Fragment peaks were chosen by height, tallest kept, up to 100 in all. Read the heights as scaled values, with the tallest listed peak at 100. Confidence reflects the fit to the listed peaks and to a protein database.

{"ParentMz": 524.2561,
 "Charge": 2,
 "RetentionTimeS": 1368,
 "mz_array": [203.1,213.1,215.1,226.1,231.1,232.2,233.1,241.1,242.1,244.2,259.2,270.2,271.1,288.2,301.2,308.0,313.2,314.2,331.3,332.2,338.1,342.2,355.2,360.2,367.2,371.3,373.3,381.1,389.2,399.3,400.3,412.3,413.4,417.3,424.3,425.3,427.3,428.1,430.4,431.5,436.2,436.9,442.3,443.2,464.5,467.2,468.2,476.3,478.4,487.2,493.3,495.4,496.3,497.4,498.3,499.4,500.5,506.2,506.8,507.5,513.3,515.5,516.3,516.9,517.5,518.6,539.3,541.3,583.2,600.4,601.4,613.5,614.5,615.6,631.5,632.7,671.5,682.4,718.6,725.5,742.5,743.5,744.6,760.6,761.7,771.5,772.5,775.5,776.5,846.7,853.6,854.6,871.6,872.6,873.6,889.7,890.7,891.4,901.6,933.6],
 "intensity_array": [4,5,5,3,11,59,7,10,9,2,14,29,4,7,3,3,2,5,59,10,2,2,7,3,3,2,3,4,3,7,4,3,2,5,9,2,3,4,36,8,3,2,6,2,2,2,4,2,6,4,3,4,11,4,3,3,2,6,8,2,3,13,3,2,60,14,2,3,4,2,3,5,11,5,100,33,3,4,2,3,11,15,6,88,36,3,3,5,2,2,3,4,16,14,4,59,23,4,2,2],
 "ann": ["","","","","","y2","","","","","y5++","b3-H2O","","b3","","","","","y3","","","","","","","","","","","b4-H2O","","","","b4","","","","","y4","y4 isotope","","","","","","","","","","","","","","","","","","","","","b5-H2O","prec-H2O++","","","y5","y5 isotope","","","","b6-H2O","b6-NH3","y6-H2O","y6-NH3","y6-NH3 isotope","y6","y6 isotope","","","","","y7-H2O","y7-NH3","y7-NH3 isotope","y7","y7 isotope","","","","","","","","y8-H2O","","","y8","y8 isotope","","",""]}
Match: GTEENSVVGR (prob. 99%)
Modified residues: none
Elemental formula: C41H70N14O18
Cleavages seen: 7 of 9
Residues the ladder does not order: G1-T2, G9-R10

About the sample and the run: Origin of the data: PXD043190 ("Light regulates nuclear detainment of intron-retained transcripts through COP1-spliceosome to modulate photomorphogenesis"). In terms of species, the sample is from Arabidopsis thaliana. Conditions of this sample: genotype: DCS4 overexpression (Flag tag); treatment: immunoprecipitation bait DCS4 (Flag tag). Proteins were digested with trypsin. Tandem mass spectra were obtained on Orbitrap Fusion by means of HCD fragmentation. Fragments were measured at unit resolution, so match them within 0.5 m/z.